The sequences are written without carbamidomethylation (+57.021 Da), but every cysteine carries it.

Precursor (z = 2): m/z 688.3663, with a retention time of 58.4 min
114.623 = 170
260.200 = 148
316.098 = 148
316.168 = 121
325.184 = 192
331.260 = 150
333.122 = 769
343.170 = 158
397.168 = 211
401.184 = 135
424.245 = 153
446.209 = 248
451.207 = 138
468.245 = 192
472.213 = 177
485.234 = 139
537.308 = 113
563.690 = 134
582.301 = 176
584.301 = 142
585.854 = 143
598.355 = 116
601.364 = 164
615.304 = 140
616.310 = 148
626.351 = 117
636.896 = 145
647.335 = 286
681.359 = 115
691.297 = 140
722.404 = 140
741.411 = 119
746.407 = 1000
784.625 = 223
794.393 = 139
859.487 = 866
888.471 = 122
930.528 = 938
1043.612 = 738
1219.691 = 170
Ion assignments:
- 316.098: b3-NH3
- 316.168: MIA internal
- 333.122: b3
- 446.209: b4
- 647.335: y6
- 746.407: y7
- 859.487: y8
- 930.528: y9
- 1043.612: y10
Candidate sequences:
1. NSMIALVDNLASK: 0.90
Precursor mass error: +0.3 ppm; Explained intensity: 52%; Bond coverage: 5 of 12; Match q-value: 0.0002; Protein's organism: Homo sapiens

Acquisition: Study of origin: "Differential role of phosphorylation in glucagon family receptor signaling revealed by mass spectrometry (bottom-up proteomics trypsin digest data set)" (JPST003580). The sample originates from Homo sapiens. Sample details: strain: FreeStyle 293-F; material: cells; treatment: glucagon (1-29); dose: 1 µM; time: 10 min. Proteins were subjected to digestion with trypsin.